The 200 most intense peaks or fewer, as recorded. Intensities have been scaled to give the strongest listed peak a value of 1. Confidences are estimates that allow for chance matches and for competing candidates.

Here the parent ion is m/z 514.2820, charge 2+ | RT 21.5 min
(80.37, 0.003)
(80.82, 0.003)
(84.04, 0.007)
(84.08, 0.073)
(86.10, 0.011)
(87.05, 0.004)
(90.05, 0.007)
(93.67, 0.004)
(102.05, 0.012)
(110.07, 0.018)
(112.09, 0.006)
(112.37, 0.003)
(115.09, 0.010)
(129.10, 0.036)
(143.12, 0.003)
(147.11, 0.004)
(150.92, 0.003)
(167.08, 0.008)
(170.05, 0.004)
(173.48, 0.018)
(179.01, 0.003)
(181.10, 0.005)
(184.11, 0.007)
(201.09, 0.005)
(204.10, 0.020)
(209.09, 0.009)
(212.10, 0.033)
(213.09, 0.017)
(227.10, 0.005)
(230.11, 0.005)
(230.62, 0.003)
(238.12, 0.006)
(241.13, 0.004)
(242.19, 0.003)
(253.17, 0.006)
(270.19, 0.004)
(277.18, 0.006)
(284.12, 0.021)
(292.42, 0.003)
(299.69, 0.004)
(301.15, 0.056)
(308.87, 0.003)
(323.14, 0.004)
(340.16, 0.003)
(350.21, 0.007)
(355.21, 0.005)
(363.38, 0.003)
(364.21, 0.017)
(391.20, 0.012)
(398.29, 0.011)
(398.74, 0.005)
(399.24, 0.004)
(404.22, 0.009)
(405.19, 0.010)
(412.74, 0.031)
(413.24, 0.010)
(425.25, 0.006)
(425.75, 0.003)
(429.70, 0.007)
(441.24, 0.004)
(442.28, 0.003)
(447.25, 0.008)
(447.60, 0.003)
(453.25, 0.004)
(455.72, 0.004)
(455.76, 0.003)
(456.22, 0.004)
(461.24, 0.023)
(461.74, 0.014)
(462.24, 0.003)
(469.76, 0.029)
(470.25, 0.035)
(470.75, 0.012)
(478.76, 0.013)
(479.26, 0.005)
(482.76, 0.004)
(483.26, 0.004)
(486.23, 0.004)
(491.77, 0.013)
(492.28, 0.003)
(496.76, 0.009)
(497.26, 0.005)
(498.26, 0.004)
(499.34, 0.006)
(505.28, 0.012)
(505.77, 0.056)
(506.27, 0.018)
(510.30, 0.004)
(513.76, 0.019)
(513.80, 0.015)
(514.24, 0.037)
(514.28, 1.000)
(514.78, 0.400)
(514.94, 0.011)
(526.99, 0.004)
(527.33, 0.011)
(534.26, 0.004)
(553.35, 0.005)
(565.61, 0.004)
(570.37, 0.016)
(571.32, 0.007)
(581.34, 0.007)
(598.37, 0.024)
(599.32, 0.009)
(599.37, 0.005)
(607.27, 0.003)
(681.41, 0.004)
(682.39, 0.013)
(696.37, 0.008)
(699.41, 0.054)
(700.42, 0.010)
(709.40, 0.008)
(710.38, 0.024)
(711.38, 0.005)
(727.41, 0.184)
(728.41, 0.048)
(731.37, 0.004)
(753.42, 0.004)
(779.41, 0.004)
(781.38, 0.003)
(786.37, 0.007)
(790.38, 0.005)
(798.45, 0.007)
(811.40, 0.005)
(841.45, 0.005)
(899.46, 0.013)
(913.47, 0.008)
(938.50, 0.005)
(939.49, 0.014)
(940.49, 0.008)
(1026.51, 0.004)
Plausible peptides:
1. KLREAEPNA | 99%
Theoretical neutral mass: 1026.5458 Da | Error: +3.5 ppm | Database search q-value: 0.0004 | From protein: [F-actin]-monooxygenase MICAL3 (MICAL3, Q7RTP6) | Location: 1475-1483 | Measured neutral mass: 1026.549 Da
Labelled peaks: 514.28 (precursor^2), 514.78 (precursor^2+i), 727.41 (b6), 84.08 (immonium K-NH3), 505.77 (precursor-NH3^2), 301.15 (y3), 699.41 (a6), 728.41 (b6+i), 212.10 (internal PN), 412.74 (b7^2), 469.76 (b8^2), 710.38 (b6-NH3), 598.37 (b5), 461.24 (b8-NH3^2), 284.12 (y3-NH3), 204.10 (y2), 506.27 (precursor-NH3^2+i), 364.21 (b6^2), 570.37 (a5), 461.74 (b8-NH3^2+i), 899.46 (y8), 102.05 (immonium E), 505.28 (precursor-H2O^2), 398.29 (b3), 527.33 (b4), 86.10 (immonium L/I), 413.24 (b7^2+i), 700.42 (a6+i), 209.09 (internal EP-H2O), 404.22 (b7-NH3^2), 709.40 (b6-H2O), 786.37 (y7), 90.05 (y1), 184.11 (internal PN-CO), 581.34 (b5-NH3), 84.04 (immonium E-H2O), 499.34 (a4), 112.09 (immonium R-NH3), 201.09 (internal EA), 227.10 (internal EP), 355.21 (b6-H2O^2), 711.38 (b6-NH3+i), 938.50 (b8), 599.37 (b5+i), 399.24 (internal LRE), 486.23 (internal REAE), 299.69 (b5^2), 510.30 (b4-NH3), 270.19 (internal LR), 87.05 (immonium N), 462.24 (b8-NH3^2+2i), 242.19 (b2)

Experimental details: The biological source of the sample is Homo sapiens. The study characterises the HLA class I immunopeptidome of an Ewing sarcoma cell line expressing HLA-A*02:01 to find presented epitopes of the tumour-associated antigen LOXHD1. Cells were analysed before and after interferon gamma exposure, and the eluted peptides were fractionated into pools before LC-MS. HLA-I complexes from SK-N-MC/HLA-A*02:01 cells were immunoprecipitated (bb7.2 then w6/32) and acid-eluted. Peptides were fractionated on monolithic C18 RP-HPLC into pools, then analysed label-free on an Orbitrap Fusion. Sample conditions: run type: fraction series; strain: SK-N-MC expressing HLA-A*02:01; material: cells; health: Ewing sarcoma; treatment: interferon gamma; dose: 100 IU/mL; time: 24 h; extract: HLA class I peptides (bb7.2 immunoprecipitation); fraction: 8. The peptides under study were measured in the absence of a protease digestion step. The fragmentation method was HCD, and the measurements were made on Orbitrap Fusion.